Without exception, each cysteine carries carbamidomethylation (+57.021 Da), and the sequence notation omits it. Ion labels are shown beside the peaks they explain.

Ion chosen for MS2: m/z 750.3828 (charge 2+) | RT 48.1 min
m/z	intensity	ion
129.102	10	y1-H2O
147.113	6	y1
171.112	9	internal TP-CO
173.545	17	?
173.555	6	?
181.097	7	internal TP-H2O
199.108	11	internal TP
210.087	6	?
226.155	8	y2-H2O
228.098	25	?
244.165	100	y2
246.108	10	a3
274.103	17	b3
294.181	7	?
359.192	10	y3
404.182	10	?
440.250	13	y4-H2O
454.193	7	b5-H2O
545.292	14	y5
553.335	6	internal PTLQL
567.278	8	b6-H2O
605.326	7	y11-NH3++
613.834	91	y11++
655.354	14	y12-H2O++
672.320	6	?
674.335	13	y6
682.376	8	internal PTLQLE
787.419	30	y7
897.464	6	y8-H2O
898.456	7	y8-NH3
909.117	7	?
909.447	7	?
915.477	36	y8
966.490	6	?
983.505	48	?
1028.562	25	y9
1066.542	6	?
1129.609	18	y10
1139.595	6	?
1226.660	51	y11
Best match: DGTPTLQLESVDPK (99%)
Mods: none; Elemental formula: C64H106N16O25; Precursor mass error: -0.3 ppm; Explained intensity: 77%; Protein match: Interleukin-1 beta (Il1b, P10749); Protein positions: 192-205; Observed mass: 1498.751 Da; Residues the ladder does not order: D1-T3, S10-V11

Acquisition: The analysed material came from Mus musculus. Sample details: material: macrophage protein extract; treatment: LPS stimulation overnight; dose: 500 ng/ml LPS; extract: immunoprecipitation with biotinylated monoclonal antibody. Peptides were generated by digestion with trypsin. The peptide ions were fragmented by HCD; the mass spectrometer was Orbitrap Fusion Lumos.